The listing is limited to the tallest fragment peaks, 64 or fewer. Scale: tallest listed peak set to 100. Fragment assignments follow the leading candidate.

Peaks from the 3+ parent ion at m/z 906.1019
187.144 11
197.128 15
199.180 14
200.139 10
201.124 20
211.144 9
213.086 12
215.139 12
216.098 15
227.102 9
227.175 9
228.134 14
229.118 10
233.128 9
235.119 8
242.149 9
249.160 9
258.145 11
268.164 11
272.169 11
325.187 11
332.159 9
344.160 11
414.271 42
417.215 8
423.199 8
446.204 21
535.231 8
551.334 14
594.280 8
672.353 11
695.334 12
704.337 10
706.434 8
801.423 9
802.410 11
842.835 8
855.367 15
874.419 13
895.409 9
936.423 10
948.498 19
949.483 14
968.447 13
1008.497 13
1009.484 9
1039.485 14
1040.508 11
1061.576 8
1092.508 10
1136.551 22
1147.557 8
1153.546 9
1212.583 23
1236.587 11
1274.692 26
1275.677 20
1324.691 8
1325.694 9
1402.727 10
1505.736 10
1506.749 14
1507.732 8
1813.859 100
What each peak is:
ion	m/z
y4	414.271
y21-NH3++	1212.583
y8	948.498
y5	551.334
y13 13C	1506.749
y13	1505.736
b6-NH3	704.337
y7	801.423
y9	1061.576
Plausible peptides:
- FKPAYNPYTEPSMEIFSYHPGLK	0.90
Precursor error: -7.5 ppm | Bonds covered: 6 of 22

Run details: Sample organism: Schistosoma mansoni. Sample conditions: material: male head; time: adult, 45 days after mouse infection; sex: male. The protease used was trypsin.